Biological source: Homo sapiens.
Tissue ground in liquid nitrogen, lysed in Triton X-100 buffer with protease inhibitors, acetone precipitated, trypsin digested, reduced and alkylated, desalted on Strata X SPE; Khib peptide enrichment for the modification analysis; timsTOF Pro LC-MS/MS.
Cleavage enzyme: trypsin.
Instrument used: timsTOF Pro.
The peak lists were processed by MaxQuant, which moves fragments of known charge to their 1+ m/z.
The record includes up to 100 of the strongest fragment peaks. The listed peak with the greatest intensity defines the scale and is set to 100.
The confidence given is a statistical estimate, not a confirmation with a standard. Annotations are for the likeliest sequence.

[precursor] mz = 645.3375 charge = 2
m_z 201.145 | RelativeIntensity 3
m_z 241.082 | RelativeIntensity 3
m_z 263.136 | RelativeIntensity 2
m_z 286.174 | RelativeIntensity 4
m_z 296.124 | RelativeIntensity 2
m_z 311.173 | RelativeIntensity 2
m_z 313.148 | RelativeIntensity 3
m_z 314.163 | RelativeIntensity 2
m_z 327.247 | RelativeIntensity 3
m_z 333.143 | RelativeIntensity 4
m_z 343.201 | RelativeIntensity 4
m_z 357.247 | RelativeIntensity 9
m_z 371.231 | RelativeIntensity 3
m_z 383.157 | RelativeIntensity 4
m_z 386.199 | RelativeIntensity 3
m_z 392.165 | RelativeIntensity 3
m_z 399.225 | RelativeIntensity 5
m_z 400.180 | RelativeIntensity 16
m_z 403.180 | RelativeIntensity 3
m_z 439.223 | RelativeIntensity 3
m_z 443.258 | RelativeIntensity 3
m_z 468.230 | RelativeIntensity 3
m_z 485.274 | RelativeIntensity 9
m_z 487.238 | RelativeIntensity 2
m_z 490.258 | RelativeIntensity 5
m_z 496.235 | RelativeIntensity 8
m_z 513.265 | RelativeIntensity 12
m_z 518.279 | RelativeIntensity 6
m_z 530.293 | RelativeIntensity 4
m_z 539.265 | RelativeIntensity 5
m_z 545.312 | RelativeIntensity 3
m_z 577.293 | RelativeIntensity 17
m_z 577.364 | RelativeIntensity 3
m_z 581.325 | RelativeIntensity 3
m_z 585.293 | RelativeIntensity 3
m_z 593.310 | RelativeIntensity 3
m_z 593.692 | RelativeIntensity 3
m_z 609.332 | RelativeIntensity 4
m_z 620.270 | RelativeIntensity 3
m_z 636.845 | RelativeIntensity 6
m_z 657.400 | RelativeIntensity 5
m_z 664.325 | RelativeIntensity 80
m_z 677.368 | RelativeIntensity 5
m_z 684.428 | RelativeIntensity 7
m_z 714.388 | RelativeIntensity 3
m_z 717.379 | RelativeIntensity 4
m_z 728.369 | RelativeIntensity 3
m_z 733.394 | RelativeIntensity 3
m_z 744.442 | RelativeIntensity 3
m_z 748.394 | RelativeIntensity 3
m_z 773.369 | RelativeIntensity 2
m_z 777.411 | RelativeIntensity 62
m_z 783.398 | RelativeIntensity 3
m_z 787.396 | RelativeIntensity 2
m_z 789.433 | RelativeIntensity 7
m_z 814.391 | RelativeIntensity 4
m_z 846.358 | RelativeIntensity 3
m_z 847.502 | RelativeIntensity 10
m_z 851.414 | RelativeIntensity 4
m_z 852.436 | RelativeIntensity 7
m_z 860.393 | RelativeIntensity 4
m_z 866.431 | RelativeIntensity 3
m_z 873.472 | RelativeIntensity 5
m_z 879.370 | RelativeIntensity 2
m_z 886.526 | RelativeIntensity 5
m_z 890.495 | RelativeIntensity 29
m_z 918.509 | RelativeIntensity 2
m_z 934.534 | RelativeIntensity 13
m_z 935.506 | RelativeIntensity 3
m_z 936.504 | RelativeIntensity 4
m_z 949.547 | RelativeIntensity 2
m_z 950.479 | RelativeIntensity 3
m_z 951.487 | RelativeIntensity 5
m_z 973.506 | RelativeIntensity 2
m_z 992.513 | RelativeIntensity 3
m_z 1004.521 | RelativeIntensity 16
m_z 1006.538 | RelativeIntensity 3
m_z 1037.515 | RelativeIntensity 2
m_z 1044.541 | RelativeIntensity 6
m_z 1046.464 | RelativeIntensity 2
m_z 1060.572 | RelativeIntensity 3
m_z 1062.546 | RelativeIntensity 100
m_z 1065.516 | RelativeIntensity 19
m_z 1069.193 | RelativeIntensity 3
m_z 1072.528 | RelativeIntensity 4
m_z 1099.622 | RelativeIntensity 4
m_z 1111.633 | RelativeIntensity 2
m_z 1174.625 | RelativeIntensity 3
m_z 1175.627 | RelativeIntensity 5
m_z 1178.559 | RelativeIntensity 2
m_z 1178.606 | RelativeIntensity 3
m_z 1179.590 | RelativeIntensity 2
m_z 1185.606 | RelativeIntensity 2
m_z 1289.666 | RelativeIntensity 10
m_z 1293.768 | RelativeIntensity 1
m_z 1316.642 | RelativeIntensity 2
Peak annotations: 490.258 y4, 577.293 y5, 664.325 y6, 777.411 y7, 890.495 y8, 1062.546 y10, 1175.627 y11, 400.180 b4, 513.265 b5, 386.199 y3-NH3, 873.472 y8-NH3, 1044.541 y10-H2O, 383.157 b4-NH3, 496.235 b5-NH3, 485.274 a5, 1289.666 p, 399.225 internal IGDL, 403.180 internal SSID
Suggested sequence: NIGDLLSSSIDR, very high
Chemical formula: C53H92N16O21
Species: Homo sapiens
Observed mass: 1288.660 Da